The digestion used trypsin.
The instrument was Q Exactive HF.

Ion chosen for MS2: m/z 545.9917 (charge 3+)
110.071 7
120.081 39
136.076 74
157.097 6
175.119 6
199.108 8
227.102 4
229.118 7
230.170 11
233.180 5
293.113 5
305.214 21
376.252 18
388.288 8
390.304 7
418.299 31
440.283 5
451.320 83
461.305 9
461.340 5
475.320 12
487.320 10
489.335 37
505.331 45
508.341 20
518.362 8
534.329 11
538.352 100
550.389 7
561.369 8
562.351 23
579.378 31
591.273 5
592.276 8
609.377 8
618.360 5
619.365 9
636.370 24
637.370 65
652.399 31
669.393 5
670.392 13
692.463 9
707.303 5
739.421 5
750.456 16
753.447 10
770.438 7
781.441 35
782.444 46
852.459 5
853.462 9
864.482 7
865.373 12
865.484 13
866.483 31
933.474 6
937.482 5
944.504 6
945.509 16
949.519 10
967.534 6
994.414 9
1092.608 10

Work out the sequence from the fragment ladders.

The neutral mass of the precursor (m/z 545.9917, 3+) is 1634.953 Da.

y series (read from the C-terminus; start 19.018, water plus a proton):
y1 451.320: +432.302 = K(+304.21)
y2 579.378: +128.058 = Q
y3 692.463: +113.085 = L/I
Beyond the last y ion, up to the whole peptide (MH+): 943.50 = a gap, not read here

b series from the N-terminal end, starting value H+ (1.007):
b1 376.252: +375.245 = A with the terminal +304.21
b2 489.335: +113.083 = L/I
b3 652.399: +163.064 = Y
b4 781.441: +129.042 = E
b5 944.504: +163.063 = Y
Spacing between the final b ion and MH+ minus water: 673.45 = a gap, not read here

The peptide that matches is (tmtpro)-AIYEYLQK(tmtpro), with a calculated mass of 1634.953 Da. The ladders do not distinguish L from I.

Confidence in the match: secure, 99%
Assigned peaks: [(136.076, "immonium Y"), (305.214, "tag ion"), (376.252, "b(1)"), (451.320, "y(1)"), (461.340, "a(2)"), (489.335, "b(2)"), (561.369, "y(2)-H2O"), (562.351, "y(2)-NH3"), (579.378, "y(2)"), (652.399, "b(3)"), (692.463, "y(3)"), (753.447, "a(4)"), (781.441, "b(4)"), (944.504, "b(5)"), (967.534, "y(5)-NH3")]